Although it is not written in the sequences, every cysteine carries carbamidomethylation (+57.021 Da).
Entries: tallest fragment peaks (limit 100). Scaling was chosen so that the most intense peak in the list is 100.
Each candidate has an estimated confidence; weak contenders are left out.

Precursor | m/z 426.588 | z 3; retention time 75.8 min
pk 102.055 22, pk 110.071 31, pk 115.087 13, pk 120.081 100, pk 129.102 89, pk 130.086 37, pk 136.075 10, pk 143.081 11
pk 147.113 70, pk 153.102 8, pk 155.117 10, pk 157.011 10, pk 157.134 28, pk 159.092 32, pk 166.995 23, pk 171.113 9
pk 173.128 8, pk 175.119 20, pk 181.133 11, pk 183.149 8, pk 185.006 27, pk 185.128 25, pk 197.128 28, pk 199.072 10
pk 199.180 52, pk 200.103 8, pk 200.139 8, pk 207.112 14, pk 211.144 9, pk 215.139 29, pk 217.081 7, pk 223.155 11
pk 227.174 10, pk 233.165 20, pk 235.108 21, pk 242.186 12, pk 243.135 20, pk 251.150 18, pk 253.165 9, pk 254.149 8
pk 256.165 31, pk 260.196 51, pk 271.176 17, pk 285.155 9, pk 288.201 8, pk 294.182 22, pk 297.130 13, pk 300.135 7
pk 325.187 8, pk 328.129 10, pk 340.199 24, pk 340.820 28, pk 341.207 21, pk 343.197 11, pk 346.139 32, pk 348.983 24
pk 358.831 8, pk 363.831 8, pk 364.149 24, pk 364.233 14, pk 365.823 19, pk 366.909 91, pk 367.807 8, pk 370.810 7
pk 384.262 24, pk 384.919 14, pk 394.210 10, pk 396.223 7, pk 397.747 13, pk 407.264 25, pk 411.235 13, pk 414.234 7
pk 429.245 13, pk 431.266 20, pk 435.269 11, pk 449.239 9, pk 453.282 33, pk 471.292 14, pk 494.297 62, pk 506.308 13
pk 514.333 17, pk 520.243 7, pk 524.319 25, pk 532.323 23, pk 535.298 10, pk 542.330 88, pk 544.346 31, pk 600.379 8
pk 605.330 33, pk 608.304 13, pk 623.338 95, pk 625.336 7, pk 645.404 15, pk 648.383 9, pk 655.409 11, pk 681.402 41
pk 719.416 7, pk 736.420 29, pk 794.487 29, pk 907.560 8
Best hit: KAALSALESFLK (confidence 99%)
Modifications: none
Theoretical neutral mass: 1276.7391 Da
Matched intensity: 45%
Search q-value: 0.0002
Protein's organism: Homo sapiens
Precursor neutral mass: 1276.742 Da
Fragment ions: {"147.113": "y1", "260.196": "y2", "407.264": "y3", "494.297": "y4", "623.338": "y5", "736.420": "y6", "200.139": "b2", "271.176": "b3", "384.262": "b4", "471.292": "b5", "542.330": "b6", "655.409": "b7", "129.102": "y1-H2O", "130.086": "y1-NH3", "242.186": "y2-H2O", "605.330": "y5-H2O", "253.165": "b3-H2O", "254.149": "b3-NH3", "453.282": "b5-H2O", "524.319": "b6-H2O", "514.333": "a6", "256.165": "int AAL", "343.197": "int AALS", "346.139": "int ESF-H2O", "364.149": "int ESF", "102.055": "immonium E", "120.081": "immonium F"}

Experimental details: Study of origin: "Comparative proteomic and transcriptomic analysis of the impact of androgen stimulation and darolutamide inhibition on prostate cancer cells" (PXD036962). The sample was sourced from Homo sapiens. Experimental condition: strain: VCaP; material: prostate cancer cell line. Cleaved with trypsin. Tandem mass spectra were obtained on Q Exactive Plus by means of HCD fragmentation.